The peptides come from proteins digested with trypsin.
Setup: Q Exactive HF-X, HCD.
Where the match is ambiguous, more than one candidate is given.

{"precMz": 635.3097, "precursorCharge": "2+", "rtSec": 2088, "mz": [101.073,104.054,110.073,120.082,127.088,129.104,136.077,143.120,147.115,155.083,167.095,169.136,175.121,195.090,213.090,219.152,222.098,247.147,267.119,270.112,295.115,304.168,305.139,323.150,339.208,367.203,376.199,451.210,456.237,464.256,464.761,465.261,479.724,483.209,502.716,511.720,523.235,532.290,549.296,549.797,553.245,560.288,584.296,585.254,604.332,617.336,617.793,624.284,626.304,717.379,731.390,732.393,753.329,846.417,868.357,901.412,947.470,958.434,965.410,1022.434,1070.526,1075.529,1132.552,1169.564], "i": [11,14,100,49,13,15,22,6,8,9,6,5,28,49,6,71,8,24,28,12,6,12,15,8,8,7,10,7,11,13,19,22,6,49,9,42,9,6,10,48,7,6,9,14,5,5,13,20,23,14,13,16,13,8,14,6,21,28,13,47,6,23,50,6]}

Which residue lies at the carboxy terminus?
R = arginine.

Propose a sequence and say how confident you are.
  HGQTEWNLER	99%

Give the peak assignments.
175.121: y1
304.168: y2
717.379: y5
846.417: y6
947.470: y7
1075.529: y8
1132.552: y9
195.090: b2
323.150: b3
553.245: b5
305.139: b3-H2O
167.095: a2
626.304: precursor-H2O 2+
101.073: imm. Q
110.073: imm. H
Probably co-isolated: VFGPDETM(+15.99)SNR (2+, m/z 634.79): b2 247.147, y3 376.199, y4 523.235, y5 624.284, y6 753.329, y7 868.357, y8 965.410, y9 1022.434